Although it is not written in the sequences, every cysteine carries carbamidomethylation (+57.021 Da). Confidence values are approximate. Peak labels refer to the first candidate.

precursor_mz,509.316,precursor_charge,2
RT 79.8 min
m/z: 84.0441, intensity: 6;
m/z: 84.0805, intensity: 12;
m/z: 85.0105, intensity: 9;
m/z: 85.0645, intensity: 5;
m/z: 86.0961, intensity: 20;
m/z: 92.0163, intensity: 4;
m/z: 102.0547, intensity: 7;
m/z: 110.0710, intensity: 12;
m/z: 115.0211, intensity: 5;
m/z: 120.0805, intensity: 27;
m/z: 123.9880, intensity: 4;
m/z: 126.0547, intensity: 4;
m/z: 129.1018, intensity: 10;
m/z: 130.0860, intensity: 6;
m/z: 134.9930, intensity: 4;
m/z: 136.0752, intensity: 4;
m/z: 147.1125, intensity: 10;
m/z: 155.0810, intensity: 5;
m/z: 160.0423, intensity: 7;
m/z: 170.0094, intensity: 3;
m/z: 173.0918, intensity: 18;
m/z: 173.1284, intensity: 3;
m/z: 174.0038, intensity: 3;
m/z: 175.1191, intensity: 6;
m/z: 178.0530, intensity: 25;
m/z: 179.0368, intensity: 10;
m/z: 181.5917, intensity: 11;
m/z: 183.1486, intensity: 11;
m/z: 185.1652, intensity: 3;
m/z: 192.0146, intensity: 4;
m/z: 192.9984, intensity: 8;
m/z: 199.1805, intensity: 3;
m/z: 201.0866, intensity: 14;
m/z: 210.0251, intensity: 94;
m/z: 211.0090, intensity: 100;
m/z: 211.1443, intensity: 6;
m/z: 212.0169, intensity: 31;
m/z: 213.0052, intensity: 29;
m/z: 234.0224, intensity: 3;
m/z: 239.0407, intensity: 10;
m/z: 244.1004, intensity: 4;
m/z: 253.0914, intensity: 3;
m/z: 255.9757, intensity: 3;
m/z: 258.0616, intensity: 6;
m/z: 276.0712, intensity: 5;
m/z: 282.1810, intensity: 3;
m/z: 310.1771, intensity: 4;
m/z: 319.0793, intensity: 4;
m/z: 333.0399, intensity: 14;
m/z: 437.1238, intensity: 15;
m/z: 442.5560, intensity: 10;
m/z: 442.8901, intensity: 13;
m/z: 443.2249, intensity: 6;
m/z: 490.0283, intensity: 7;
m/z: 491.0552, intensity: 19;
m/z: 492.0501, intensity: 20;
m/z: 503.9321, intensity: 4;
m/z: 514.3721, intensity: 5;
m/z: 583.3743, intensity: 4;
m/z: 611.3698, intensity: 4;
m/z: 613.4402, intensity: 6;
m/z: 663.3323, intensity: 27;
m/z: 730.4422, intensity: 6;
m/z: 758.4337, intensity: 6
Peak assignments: 84.0805 is K-NH3 immonium, 86.0961 is L/I immonium, 120.0805 is F immonium, 129.1018 is y1-H2O, 130.0860 is y1-NH3, 147.1125 is y1, 583.3743 is a5, 611.3698 is b5, 730.4422 is a6, 758.4337 is b6
Peptide candidates:
- RPPLFFLK (0.90)
Modifications: none
Molecular formula: C52H80N12O9
Matched intensity: 14%
Backbone bonds with an ion: 3 of 7
Source protein: ABC-type organic anion transporter ABCA8 (ABCA8, O94911)
Location: 431-438
Taxon: Homo sapiens
Order not fixed by the main ion series: R1-F5

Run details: The sample was taken from Homo sapiens. Digest: trypsin. Note that the data were acquired on Orbitrap Eclipse with HCD fragmentation.